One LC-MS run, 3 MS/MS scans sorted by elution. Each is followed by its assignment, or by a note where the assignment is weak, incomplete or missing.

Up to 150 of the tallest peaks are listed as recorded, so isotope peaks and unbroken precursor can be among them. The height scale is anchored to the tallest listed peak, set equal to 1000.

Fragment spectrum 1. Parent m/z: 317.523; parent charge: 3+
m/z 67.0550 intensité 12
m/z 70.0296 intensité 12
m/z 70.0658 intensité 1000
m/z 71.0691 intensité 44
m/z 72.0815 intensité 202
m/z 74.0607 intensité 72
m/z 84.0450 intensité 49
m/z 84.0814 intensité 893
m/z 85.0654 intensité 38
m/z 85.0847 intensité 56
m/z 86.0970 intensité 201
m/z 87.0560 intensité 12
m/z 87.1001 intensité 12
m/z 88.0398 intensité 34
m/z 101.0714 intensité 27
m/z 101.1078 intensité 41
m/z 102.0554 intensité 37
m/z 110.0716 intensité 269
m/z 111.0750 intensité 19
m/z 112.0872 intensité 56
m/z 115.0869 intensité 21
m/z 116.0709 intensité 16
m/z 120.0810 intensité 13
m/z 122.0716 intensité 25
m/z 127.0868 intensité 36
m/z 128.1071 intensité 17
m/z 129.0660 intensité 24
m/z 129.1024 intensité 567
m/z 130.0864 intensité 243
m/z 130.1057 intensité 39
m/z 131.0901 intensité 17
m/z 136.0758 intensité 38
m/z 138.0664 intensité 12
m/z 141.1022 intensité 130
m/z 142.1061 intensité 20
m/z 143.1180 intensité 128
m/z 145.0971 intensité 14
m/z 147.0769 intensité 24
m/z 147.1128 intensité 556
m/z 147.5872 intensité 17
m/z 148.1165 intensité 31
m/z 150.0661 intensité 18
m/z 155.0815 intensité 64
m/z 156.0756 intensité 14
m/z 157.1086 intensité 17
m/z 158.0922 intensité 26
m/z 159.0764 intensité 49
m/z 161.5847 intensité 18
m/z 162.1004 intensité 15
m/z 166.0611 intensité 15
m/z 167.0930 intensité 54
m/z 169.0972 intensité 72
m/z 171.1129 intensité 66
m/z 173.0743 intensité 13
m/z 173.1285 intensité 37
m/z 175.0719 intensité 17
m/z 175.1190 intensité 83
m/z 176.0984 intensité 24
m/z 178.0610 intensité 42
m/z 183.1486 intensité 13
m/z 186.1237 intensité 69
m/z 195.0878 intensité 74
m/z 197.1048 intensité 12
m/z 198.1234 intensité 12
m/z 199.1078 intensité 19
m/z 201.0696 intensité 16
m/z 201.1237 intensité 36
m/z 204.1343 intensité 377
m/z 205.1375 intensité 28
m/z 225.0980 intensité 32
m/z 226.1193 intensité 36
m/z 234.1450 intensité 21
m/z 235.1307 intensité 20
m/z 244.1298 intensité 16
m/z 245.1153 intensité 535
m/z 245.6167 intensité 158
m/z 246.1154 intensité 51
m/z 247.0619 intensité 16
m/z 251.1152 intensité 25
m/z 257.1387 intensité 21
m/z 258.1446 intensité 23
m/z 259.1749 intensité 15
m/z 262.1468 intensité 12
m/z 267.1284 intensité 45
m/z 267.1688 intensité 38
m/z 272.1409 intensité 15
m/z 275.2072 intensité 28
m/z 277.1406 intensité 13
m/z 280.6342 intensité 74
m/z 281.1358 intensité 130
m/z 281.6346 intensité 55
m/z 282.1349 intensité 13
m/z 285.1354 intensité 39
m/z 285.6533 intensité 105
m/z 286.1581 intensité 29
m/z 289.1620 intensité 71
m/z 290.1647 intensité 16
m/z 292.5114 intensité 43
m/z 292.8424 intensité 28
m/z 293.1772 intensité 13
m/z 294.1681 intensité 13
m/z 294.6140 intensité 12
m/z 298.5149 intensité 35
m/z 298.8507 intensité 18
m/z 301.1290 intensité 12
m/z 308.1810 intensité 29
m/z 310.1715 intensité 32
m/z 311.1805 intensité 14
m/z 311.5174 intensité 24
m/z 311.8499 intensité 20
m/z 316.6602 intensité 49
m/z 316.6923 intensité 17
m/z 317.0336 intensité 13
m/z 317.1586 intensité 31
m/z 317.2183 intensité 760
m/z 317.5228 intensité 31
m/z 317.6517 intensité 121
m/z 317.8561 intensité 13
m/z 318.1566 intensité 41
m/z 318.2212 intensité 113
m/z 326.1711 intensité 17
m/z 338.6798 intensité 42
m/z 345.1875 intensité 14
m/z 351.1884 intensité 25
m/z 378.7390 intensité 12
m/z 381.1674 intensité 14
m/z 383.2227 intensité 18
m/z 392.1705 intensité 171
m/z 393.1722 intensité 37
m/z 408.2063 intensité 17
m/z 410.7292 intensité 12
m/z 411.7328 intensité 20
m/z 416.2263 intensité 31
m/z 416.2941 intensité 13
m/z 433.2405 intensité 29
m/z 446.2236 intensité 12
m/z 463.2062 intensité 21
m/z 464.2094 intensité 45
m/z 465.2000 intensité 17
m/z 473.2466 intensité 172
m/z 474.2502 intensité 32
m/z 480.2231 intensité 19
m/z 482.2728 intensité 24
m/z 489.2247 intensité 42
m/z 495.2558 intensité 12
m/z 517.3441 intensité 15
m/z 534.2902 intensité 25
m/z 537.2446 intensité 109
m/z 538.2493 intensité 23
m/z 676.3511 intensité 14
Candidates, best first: not identified

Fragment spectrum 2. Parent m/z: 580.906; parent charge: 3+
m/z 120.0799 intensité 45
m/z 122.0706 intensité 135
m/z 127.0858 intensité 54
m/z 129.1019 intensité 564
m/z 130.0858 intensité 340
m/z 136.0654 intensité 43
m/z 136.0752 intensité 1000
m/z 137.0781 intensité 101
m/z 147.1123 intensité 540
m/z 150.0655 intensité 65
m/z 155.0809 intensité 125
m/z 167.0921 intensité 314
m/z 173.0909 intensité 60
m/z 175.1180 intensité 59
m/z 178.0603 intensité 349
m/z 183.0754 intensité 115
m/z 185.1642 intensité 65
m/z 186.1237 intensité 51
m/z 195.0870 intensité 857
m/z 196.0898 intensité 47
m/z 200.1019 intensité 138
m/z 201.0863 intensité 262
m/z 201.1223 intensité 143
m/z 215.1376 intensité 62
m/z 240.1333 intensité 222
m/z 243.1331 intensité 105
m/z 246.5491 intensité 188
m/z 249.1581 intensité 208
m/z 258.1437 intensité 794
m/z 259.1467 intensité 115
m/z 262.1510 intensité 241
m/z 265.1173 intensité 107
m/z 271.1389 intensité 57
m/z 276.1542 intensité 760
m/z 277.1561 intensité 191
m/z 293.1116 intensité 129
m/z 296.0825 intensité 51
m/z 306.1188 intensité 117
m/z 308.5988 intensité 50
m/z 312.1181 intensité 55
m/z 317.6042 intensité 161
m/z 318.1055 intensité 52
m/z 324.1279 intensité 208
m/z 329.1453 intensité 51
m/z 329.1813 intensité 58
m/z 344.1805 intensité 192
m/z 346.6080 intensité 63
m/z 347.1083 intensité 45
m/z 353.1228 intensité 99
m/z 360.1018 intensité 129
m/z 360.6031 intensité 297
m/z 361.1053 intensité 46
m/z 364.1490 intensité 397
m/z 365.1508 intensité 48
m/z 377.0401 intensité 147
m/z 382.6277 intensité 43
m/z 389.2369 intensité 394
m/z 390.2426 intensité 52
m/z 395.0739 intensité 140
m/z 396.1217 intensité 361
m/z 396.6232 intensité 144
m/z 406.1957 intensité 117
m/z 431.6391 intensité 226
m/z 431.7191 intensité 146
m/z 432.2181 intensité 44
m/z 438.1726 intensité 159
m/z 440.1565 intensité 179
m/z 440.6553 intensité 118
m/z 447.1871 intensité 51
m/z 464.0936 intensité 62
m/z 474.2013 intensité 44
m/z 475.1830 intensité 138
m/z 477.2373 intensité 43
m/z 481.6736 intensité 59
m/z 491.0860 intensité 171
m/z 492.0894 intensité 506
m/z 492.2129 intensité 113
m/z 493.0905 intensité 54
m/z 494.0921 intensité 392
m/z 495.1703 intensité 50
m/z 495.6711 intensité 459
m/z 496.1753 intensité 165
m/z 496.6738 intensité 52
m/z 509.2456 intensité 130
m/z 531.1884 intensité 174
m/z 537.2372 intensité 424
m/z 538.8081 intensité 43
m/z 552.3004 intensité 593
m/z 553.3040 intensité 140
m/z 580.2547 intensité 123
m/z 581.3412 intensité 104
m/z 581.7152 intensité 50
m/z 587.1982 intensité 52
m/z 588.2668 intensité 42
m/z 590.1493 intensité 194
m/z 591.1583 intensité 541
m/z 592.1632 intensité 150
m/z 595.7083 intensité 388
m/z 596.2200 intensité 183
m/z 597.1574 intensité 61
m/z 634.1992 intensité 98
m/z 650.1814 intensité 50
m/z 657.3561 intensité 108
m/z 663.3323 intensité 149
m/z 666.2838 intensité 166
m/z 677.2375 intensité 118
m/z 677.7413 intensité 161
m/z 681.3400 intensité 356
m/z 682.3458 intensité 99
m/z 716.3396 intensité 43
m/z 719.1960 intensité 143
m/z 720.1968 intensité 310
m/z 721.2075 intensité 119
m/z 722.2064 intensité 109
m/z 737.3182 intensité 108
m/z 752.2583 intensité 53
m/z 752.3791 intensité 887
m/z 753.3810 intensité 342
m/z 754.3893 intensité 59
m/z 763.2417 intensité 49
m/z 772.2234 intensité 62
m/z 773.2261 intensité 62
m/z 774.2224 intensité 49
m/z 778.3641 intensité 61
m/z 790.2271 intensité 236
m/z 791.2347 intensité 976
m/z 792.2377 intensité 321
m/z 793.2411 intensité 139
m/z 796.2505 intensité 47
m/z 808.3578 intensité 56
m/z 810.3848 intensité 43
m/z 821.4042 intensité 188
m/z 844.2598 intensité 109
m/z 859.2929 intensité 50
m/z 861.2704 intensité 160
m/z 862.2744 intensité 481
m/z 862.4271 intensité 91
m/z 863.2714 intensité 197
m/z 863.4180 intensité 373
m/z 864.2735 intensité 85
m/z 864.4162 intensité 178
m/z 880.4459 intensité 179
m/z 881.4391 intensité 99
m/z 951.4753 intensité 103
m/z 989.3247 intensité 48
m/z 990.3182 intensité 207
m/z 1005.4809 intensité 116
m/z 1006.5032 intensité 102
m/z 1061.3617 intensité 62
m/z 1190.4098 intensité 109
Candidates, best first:
#1 GHENVEAAQAEYIEK with an iron(III) ion in place of three protons (+52.911 Da); the site is not settled (90%)
Explained peaks:
- 129.1019: y1-H2O
- 130.0858: y1-NH3
- 136.0752: Y immonium
- 137.0781: Y immonium 13C
- 147.1123: y1
- 167.0921: a2
- 173.0909: internal AE-CO
- 183.0754: internal AE-H2O
- 195.0870: b2
- 196.0898: b2 13C
- 200.1019: internal AQ
- 201.0863: internal AE
- 215.1376: internal IE-CO
- 243.1331: internal IE
- 249.1581: internal YI-CO
- 258.1437: y2-H2O
- 259.1467: y2-H2O 13C
- 265.1173: internal EY-CO
- 271.1389: internal AAQ
- 276.1542: y2
- 277.1561: internal YI
- 293.1116: internal EY
- 306.1188: b3-H2O
- 324.1279: b3
- 329.1453: internal QAE
- 360.1018: b6++
- 364.1490: internal AEY
- 365.1508: internal AEY 13C
- 389.2369: y3
- 390.2426: y3 13C
- 406.1957: internal EYI
- 431.7191: y7-H2O++
- 432.2181: y7-H2O++ 13C
- 438.1726: b4
- 495.1703: b9++
- 509.2456: a5
- 537.2372: b5
- 552.3004: y4
- 553.3040: y4 13C
- 663.3323: y5-H2O
- 681.3400: y5
- 682.3458: y5 13C
- 719.1960: b6
- 752.3791: y6
- 753.3810: y6 13C
- 754.3893: y6 13C2
- 772.2234: b7-H2O
- 773.2261: b7-H2O 13C
- 774.2224: b7-H2O 13C2
- 790.2271: b7
- 861.2704: b8
- 862.4271: y7-H2O
- 863.4180: y7-NH3
- 864.4162: y7-NH3 13C
- 880.4459: y7
- 951.4753: y8
- 989.3247: b9
- 1005.4809: y9-NH3

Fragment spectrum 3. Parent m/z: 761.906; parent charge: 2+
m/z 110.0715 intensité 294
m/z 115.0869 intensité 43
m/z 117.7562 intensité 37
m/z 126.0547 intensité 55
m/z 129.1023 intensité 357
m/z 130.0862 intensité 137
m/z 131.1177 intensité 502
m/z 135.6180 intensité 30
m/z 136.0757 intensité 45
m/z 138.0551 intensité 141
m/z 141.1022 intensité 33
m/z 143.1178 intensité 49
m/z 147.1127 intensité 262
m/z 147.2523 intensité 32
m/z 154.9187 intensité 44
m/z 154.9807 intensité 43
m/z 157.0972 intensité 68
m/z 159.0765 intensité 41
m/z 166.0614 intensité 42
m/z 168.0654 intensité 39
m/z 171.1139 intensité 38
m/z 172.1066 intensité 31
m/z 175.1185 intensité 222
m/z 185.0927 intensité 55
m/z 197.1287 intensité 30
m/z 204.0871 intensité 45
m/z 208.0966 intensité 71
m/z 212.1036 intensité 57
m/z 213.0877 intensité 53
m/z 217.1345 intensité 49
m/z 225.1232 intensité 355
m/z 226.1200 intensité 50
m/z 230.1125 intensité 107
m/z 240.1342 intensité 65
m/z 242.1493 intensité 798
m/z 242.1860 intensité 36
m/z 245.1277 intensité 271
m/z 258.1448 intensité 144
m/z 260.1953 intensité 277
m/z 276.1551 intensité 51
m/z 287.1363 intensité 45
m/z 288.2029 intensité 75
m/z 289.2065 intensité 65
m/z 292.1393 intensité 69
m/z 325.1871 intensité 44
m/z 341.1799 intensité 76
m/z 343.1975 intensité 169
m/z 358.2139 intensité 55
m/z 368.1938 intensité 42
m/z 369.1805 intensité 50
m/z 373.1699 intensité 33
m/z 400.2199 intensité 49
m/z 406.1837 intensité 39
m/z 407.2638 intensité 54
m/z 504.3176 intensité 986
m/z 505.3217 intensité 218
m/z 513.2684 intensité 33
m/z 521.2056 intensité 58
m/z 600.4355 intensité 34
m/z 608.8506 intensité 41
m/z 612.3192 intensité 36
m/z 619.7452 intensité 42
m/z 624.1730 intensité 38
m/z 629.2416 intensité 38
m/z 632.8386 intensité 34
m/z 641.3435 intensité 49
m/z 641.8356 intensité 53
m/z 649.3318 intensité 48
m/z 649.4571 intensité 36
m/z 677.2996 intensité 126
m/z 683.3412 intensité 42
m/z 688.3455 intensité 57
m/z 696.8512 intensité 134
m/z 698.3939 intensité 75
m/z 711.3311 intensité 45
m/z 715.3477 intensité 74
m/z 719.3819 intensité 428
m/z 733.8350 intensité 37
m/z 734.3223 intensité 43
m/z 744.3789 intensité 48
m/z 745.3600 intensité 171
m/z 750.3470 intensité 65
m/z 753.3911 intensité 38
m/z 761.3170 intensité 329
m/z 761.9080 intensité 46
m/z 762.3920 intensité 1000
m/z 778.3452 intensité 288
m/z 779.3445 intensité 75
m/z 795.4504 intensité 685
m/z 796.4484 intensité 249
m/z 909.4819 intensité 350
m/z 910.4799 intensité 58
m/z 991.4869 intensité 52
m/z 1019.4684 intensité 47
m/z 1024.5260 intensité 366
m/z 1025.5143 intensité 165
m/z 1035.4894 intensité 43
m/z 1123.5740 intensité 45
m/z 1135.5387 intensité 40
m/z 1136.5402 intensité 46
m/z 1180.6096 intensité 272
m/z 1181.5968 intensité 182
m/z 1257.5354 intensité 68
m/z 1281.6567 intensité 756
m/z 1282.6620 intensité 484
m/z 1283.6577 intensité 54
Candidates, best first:
#1 IQTGVDNPGHPFIK (99%)
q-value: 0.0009 | Order not shown by the fragments: I1-Q2, G9-H10
Explained peaks:
- 110.0715: H immonium
- 129.1023: y1-H2O
- 130.0862: y1-NH3
- 147.1127: y1
- 157.0972: internal GV
- 159.0765: internal TG
- 212.1036: internal NP
- 217.1345: internal PF-CO
- 225.1232: b2-NH3
- 230.1125: internal QT
- 240.1342: internal TGV-H2O
- 242.1493: b2
- 242.1860: y2-H2O
- 245.1277: internal PF
- 258.1448: internal TGV
- 260.1953: y2
- 287.1363: internal QTG
- 292.1393: internal PGH
- 325.1871: b3-H2O
- 343.1975: b3
- 358.2139: internal PFI
- 373.1699: internal TGVD
- 400.2199: b4
- 406.1837: internal NPGH
- 407.2638: y3
- 504.3176: y4
- 505.3217: y4 13C
- 696.8512: y13-NH3++
- 698.3939: y6
- 711.3311: b7-NH3
- 753.3911: precursor-NH3++
- 761.9080: precursor++
- 795.4504: y7
- 796.4484: y7 13C
- 909.4819: y8
- 910.4799: y8 13C
- 1024.5260: y9
- 1123.5740: y10
- 1180.6096: y11
- 1281.6567: y12
- 1282.6620: y12 13C
- 1283.6577: y12 13C2

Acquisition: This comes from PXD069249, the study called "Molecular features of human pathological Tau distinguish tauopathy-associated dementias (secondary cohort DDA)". The sample was obtained from Homo sapiens. Brain homogenised, sarkosyl-insoluble fraction isolated, FASP digestion with trypsin, C18 desalting; nanoLC (120 min gradient, C18) on Q Exactive, label-free DDA with HCD. Sample conditions: material: brain tissue, Brodmann area 39; extract: sarkosyl-insoluble fraction; clinical group: corticobasal degeneration. The digest was prepared with trypsin. Mass spectrometer Q Exactive HF, fragmentation HCD.